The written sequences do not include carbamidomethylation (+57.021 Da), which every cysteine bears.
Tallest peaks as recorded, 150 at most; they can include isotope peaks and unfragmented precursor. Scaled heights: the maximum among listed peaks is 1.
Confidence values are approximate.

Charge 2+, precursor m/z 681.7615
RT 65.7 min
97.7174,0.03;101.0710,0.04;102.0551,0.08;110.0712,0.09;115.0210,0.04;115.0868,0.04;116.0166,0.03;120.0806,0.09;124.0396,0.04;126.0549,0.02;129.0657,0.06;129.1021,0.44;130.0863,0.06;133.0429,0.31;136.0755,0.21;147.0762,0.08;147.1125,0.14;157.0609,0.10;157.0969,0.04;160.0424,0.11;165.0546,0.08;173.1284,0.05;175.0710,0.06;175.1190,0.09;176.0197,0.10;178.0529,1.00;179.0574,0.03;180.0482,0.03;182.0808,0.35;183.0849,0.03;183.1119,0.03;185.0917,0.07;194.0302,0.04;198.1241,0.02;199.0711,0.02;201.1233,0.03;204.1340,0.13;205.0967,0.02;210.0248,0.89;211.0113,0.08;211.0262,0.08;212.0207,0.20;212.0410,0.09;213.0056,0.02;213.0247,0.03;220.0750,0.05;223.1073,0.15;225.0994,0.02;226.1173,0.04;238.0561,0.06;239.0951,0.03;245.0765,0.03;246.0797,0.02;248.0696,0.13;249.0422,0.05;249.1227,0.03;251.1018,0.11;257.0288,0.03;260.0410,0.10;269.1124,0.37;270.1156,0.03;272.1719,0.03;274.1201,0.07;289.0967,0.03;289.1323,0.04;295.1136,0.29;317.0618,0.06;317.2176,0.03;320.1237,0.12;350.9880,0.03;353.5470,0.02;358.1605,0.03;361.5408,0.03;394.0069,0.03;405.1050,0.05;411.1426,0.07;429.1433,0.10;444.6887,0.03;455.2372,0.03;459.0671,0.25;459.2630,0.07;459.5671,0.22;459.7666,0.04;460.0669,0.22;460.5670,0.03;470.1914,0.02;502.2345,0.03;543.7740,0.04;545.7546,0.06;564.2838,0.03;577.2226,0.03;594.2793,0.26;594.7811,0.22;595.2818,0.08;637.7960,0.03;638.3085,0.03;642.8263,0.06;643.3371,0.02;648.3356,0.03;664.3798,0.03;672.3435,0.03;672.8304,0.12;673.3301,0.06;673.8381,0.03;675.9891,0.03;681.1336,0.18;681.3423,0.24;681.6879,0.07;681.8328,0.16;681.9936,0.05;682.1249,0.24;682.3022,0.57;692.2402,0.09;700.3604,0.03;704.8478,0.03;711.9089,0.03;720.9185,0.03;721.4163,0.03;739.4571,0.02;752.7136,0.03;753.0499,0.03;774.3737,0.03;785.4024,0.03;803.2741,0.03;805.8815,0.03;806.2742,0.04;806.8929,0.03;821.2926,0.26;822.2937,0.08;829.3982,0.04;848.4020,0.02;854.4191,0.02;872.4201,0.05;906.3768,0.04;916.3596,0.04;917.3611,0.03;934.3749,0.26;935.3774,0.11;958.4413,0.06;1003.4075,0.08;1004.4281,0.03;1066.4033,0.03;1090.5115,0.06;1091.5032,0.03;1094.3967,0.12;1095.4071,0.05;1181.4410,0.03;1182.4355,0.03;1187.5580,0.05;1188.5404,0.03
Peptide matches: {"KCQCDELCSY": "confident, 99%"}
Elemental formula: C53H83N15O21S3; Error: +2.5 ppm; Backbone bonds with an ion: 6 of 9; Species: Homo sapiens; Measured neutral mass: 1361.508 Da; Termini: one end was not made by the enzyme; Residues whose order the peaks leave open: K1-C2, Q3-C4, D5-E6
Fragment assignments: {"269.11": "y(2)", "182.08": "y(1)", "133.04": "C(cam) immonium", "821.29": "b(6)", "934.37": "b(7)", "136.08": "Y immonium", "1094.40": "b(8)", "251.10": "y(2)-H2O", "935.38": "b(7) isotope", "429.14": "y(3)", "822.29": "b(6) isotope", "102.06": "E immonium", "1095.41": "b(8) isotope", "405.11": "internal CDE", "101.07": "Q immonium", "906.38": "a(7)", "916.36": "b(7)-H2O", "289.13": "b(2)", "917.36": "b(7)-H2O isotope", "803.27": "b(6)-H2O", "183.08": "y(1) isotope", "1182.44": "b(9) isotope", "270.12": "y(2) isotope", "358.16": "internal DEL", "1181.44": "b(9)", "577.22": "b(4)", "1066.40": "a(8)"}

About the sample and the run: The study covers Homo sapiens and Mus musculus. The digestion used trypsin. Mass spectrometer used: Q Exactive.